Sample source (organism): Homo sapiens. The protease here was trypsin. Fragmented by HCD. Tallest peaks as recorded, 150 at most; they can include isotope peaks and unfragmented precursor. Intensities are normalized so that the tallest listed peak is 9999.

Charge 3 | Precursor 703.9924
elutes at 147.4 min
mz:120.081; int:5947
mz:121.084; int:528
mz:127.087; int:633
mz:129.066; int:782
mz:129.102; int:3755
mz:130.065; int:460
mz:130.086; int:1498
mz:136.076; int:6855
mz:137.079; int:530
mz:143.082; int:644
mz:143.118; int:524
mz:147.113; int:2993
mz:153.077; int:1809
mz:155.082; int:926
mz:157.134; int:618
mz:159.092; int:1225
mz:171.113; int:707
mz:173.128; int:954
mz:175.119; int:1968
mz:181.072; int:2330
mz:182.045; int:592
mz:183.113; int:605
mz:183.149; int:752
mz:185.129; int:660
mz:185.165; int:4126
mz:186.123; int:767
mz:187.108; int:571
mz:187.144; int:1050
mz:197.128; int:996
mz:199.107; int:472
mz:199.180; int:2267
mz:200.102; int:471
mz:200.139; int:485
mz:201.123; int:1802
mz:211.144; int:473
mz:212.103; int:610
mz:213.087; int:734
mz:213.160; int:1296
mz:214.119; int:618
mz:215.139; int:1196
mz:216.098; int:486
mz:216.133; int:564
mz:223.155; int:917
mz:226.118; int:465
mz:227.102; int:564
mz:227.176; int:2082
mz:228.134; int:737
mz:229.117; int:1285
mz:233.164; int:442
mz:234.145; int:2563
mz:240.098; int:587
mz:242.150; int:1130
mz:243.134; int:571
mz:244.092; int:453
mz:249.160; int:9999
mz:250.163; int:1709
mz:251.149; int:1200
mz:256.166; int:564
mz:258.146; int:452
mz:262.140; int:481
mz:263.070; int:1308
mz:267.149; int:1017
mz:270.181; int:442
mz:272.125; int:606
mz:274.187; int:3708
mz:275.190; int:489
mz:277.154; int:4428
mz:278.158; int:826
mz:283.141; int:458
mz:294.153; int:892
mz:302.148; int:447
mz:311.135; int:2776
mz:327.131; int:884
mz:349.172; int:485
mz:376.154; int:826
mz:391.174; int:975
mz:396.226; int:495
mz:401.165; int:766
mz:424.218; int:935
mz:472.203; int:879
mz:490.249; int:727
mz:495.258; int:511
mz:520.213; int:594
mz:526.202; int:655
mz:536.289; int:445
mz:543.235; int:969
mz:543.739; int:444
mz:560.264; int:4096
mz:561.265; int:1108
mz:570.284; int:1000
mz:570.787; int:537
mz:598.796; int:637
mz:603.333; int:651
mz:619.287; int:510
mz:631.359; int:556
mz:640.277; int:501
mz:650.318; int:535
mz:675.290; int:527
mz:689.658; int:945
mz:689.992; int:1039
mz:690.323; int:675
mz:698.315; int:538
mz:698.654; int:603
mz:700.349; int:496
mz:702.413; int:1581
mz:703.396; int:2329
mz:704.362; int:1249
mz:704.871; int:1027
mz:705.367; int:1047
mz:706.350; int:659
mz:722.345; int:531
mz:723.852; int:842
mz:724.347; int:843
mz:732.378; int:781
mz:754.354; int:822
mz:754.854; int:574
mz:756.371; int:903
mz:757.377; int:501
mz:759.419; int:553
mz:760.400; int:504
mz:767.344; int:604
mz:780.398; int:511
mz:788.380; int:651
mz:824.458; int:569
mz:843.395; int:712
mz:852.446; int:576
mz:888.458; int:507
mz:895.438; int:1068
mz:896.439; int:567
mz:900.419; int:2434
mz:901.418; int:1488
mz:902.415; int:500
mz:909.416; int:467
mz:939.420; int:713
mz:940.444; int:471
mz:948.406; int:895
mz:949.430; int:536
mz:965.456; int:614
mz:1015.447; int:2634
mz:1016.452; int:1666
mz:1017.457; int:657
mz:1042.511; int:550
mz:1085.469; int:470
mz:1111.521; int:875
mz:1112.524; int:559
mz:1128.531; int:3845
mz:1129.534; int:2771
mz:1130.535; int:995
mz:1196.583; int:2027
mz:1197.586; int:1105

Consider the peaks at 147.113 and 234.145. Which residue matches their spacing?
Peak-to-peak difference 87.032; matches serine (S), residue mass 87.032.

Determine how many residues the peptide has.
A total of 17 residues.

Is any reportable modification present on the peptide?
Yes, list carbamylation on the N-terminus and carbamidomethylation on C10.

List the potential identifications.
[Carbamyl]-HLNEIDLFHC[Carbamidomethyl]IDPNDSK [0.90]

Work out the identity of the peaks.
120.081 imm(F)
121.084 imm(F) iso1
129.102 y1-H2O+
130.086 y1-NH3+
147.113 y1+
153.077 a1+
181.072 b1+
216.133 y2-H2O+
234.145 y2+
272.125 y5-NH3++
294.153 b2+
327.131 int(DPN)
349.172 y3+
391.174 b3-NH3+
472.203 int(NEID)
520.213 b4-NH3+
543.235 y9++
543.739 y9++ iso1
560.264 y5+
561.265 y5+ iso1
650.318 b5+
675.290 y6+
698.315 precursor-NH3+++
698.654 precursor-NH3+++ iso1
767.344 b12-NH3++
788.380 y7+
948.406 y8+
965.456 y16++
1085.469 y9+